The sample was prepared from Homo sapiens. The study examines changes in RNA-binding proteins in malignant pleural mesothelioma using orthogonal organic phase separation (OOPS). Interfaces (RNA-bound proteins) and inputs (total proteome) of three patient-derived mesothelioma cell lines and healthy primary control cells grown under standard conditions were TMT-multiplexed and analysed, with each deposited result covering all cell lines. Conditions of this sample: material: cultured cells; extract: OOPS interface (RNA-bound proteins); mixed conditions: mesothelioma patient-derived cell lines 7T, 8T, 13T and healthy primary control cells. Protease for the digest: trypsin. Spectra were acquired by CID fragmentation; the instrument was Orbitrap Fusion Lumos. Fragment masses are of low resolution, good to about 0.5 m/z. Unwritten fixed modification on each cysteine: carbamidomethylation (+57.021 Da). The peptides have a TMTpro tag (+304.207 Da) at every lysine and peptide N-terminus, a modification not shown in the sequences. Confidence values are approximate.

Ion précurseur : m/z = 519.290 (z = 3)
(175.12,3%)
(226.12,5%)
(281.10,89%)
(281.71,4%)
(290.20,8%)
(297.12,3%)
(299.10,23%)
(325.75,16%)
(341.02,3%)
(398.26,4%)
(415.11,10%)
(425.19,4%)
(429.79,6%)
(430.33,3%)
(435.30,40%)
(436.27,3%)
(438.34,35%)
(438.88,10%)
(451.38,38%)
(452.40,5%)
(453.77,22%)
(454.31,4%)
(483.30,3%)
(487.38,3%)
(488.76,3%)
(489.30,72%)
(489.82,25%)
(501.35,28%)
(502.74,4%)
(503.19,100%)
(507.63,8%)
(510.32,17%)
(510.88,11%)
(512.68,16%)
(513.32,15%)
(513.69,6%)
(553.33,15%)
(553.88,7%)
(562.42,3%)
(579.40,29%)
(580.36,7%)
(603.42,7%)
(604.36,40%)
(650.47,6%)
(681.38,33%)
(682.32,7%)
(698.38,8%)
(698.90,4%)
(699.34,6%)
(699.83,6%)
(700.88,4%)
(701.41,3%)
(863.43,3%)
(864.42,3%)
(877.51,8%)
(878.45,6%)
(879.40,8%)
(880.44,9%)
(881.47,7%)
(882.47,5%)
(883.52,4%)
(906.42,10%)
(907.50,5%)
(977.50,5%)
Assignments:
m/z 325.75: y3^2
m/z 438.34: y5^2
m/z 451.38: y1
m/z 452.40: y1+i
m/z 453.77: b6^2
m/z 489.30: b7^2
m/z 513.32: p-H2O^3
m/z 553.33: b8^2
m/z 562.42: y2-NH3
m/z 579.40: y2
m/z 580.36: y2+i
m/z 650.47: y3
m/z 681.38: b4
m/z 682.32: b4+i
m/z 906.42: b6
m/z 907.50: b6+i
m/z 977.50: b7
Suggested sequence: SSSDPQAQK [98%]
PTMs: only the fixed ones; Molecular formula: C53[13C]14H112N14[15N]4O23; Intensity explained: 36%; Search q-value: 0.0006; Source protein: Heat shock 70 kDa protein 14 (HSPA14, Q0VDF9); Position in protein: 74-82; Observed mass: 1554.848 Da